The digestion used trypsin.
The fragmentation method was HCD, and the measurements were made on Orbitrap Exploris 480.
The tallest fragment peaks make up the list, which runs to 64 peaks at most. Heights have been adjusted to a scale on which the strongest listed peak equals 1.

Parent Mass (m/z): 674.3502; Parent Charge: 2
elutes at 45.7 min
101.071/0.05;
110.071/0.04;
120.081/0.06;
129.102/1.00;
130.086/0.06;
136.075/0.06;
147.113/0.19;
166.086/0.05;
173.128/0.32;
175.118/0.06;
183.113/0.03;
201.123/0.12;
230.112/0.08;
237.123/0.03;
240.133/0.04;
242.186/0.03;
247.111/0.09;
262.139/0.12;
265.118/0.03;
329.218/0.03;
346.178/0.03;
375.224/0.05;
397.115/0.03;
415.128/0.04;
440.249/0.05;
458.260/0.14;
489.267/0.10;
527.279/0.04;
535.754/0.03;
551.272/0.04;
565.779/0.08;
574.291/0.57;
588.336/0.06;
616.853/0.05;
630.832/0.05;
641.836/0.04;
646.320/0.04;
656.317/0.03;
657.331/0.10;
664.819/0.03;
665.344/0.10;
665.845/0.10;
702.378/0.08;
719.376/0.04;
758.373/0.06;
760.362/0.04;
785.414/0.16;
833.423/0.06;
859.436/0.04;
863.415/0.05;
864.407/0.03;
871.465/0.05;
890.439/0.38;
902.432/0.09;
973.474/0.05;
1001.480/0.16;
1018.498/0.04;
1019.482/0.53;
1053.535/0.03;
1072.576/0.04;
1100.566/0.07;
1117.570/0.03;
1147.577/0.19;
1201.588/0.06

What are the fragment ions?
147.11 is y1 +K, 262.14 is y2 +D, 375.22 is y3 +L, 489.27 is y4 +N, 588.34 is y5 +V, 702.38 is y6 +N, 833.42 is y7 +M, 890.44 is y8 +G, 1019.48 is y9 +E, 1147.58 is y10 +K, 574.29 is y10(2+), 630.83 is y11(2+) +L, 201.12 is b2 +SL, 329.22 is b3 +K, 458.26 is b4 +E, 646.32 is b6 +GM, 760.36 is b7 +N, 859.44 is b8 +V, 973.47 is b9 +N, 1201.59 is b11 +LD, 129.10 is y1-H2O, 130.09 is y1-NH3, 1001.48 is y9-H2O, 565.78 is y10-NH3(2+), 183.11 is b2-H2O, 440.25 is b4-H2O, 173.13 is a2, 665.34 is prec-H2O(2+), 242.19 is internal-LK, 665.85 is prec-H2O(2+) iso1

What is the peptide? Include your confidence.
SLKEGMNVNLDK
Confidence: confident
Close rivals: none

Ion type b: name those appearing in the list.
b2, b3, b4, b6, b7, b8, b9 and b11.

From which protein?
DUF349 domain-containing protein (BILFYP9_03243, A0A6N2WDB7, Bacteroides intestinalis), residues 372 to 383; it is shared, with other genes numbering 3.